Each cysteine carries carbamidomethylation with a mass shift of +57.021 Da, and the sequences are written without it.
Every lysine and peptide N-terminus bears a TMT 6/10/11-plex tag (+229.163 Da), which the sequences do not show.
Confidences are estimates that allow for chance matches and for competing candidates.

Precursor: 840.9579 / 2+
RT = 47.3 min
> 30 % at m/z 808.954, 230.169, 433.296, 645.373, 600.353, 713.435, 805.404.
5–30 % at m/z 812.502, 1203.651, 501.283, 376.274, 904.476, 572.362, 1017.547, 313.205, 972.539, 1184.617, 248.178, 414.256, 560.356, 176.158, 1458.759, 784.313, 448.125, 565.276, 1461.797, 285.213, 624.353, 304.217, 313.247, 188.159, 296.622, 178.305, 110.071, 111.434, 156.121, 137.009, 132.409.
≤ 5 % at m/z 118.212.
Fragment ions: 808.954 -> precursor-CH4SO++ | 230.169 -> whole tag | 433.296 -> y2 | 645.373 -> y4 | 600.353 -> b4-CH4SO | 713.435 -> b5-CH4SO | 805.404 -> y5 | 812.502 -> b6-CH4SO | 1203.651 -> y9 | 501.283 -> b3-CH4SO | 376.274 -> y1 | 904.476 -> y6 | 1017.547 -> y7 | 972.539 -> b7-CH4SO | 1184.617 -> b9-CH4SO | 414.256 -> b2-CH4SO | 565.276 -> b3
Peptide: M(+15.99)TSVLVCPDGK
ID confidence: near certain, 99%
Modified residues: oxidation on M1 | Formula: C66[13C]8H127N15[15N]2O22S2 | Share of listed intensity explained: 78% | Bonds covered: 8 of 10 | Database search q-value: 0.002 | Neutral mass: 1679.901 Da

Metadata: Organisms in this study: Homo sapiens and Mus musculus. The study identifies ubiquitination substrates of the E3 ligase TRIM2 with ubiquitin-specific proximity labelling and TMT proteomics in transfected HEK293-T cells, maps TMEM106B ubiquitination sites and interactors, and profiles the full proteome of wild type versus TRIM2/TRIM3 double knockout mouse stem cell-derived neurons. Experimental condition: method: TMT isobaric labelling, high pH reversed-phase fractionation, nanoLC-MS/MS DDA; fraction: fraction 3. Peptides were generated by digestion with trypsin. Fragmented using HCD.